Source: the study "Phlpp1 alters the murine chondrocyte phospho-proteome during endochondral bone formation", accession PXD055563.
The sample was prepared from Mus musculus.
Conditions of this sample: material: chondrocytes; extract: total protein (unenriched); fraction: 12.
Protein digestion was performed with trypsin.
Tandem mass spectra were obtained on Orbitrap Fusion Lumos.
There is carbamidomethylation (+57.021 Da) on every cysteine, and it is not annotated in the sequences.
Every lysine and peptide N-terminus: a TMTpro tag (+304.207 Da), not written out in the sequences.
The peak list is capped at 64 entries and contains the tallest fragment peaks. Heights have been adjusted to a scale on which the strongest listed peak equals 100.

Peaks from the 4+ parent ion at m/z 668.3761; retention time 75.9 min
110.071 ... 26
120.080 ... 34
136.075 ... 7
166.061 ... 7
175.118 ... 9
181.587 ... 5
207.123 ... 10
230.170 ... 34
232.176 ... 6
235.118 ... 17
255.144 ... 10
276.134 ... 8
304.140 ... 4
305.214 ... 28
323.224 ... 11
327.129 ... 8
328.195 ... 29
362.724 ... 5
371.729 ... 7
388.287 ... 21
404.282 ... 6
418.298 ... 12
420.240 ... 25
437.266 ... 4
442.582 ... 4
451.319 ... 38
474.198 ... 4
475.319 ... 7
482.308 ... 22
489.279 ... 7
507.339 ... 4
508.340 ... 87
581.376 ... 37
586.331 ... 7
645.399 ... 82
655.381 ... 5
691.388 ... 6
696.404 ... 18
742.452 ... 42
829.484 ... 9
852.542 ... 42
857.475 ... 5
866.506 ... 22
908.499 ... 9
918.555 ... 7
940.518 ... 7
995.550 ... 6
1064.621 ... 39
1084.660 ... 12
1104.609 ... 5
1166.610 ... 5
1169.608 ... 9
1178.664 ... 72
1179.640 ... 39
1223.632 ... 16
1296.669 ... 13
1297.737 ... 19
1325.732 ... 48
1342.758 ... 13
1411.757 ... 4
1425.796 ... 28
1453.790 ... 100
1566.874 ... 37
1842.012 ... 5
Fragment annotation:
y1 451.319
y2 508.340
y3 645.399
y4 742.452
y4++ 371.729
y5 829.484
y7 1104.609
b1 420.240
b2 852.542
b4 1064.621
b5 1178.664
b6 1325.732
b7 1453.790
b8 1566.874
b9++ 857.475
b10 1842.012
y6-NH3 940.518
a6 1297.737
a7 1425.796
PH-CO internal 207.123
PH internal 235.118
FQ internal 276.134
PDN internal 327.129
PDNF internal 474.198
imm(H) 110.071
imm(F) 120.080
cleaved tag 305.214
Best match: DKPDNFQLFQSPHGK (near certain)
Chemical formula: C103[13C]21H191N25[15N]6O33; Calculated mass: 2669.4747 Da; Error: +0.2 ppm; Intensity explained: 65%; Bond coverage: 13 of 14; Source protein: Serotransferrin (TF, Q29443); Location: 300-314; Organism: Bos taurus; Order taken from the database: P3-D4